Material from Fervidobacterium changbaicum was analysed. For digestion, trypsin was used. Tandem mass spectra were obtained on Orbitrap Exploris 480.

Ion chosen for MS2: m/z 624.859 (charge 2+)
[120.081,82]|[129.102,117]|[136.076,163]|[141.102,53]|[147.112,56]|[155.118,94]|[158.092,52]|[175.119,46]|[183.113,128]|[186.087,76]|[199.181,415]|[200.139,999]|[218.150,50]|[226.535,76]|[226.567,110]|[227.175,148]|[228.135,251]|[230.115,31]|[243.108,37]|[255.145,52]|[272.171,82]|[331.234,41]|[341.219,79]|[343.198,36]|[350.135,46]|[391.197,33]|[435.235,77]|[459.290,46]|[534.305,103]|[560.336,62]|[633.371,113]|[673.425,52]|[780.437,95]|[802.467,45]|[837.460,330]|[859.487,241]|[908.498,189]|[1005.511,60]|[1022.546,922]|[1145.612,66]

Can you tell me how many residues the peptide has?
The peptide is 11 residues long.

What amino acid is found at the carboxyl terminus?
That is arginine (R).

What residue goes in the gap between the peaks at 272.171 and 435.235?
Gap 163.064: tyrosine (Y), residue mass 163.063.

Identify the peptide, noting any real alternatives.
LINAGFVVYPR
Assignment confidence: 0.99

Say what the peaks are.
Imm-F	120.08
Imm-Y	136.08
y1-NH3	158.09
y1	175.12
internal NA	186.09
a2	199.18
internal IN-CO	200.14
b2	227.18
internal IN	228.14
internal NAG	243.11
y2-NH3	255.15
y2	272.17
b3	341.22
y3	435.24
y4	534.31
y5	633.37
y6	780.44
y7	837.46
y8	908.50
y9-NH3	1005.51
y9	1022.55

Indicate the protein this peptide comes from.
Glycosyl transferase family 2 (CBS1_06835, A0ABX5QSG8), residues 152 to 162.

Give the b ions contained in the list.
b2 and b3.

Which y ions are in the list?
y1, y2, y3, y4, y5, y6, y7, y8 and y9.